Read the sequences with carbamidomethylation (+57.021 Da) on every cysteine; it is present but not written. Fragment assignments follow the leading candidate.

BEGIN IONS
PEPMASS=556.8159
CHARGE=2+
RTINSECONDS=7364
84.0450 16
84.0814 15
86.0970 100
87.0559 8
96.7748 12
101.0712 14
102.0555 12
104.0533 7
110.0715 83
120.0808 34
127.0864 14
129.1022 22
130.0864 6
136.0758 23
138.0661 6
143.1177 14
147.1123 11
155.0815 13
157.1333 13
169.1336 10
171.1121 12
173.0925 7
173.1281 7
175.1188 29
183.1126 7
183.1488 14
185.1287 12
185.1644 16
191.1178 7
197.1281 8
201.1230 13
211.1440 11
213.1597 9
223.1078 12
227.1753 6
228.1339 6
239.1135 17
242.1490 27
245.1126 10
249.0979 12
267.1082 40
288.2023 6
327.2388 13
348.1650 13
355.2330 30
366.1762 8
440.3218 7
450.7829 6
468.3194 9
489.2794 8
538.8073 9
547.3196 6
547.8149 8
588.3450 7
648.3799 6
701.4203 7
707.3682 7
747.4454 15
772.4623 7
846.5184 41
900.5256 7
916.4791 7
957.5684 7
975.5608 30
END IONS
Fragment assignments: 175.12 -> y1 +R, 288.20 -> y2 +L, 648.38 -> y5 +NFV, 747.45 -> y6 +V, 846.52 -> y7 +V, 975.56 -> y8 +E, 267.11 -> b2 +HE, 366.18 -> b3 +V, 249.10 -> b2-H2O, 348.17 -> b3-H2O, 239.11 -> a2, 185.16 -> internal VL-CO, 213.16 -> internal VL, 84.05 -> imm. E-H2O, 86.10 -> imm. L/I, 87.06 -> imm. N, 102.06 -> imm. E, 110.07 -> imm. H, 120.08 -> imm. F
Suggested sequence: HEVVNFVLR, almost certain, 99%
Modifications: none
Mass error: +3.1 ppm
Matched intensity: 51%
Cleavages seen: 6 of 8
Order not shown by the fragments: N5-V7

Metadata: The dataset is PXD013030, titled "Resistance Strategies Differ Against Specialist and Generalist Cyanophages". The study examines how naturally resistant marine Synechococcus cyanobacteria resist infection by specialist and generalist cyanophages, and whether resistance acts outside the cell (blocking entry) or inside it (arrest during infection). Proteomics was run on cyanobacterial cultures infected with cyanophages, plus an uninfected culture. Experimental condition: organism: Synechococcus; treatment: cyanophage infection. Digestion protease: trypsin. Data were collected with HCD fragmentation on Q Exactive.